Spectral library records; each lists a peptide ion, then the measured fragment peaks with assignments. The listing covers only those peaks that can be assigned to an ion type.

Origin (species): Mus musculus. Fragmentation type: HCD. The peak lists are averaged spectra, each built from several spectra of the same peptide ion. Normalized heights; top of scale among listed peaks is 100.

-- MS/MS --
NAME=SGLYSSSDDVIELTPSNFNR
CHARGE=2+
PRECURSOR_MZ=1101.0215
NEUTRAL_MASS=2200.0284
'175.119','5' = y1
'199.108','4' = internal-TP
'717.336','8' = y6-NH3
'734.358','100' = y6
'835.407','56' = y7
'948.492','22' = y8
'1059.530','5' = y9-H2O
'1060.514','3' = y9-NH3
'1077.532','35' = y9
'1173.599','4' = y10-NH3
'1190.618','29' = y10
'1519.733','3' = y13
'1606.771','5' = y14
'1693.785','3' = y15
Conf.: confident, 99%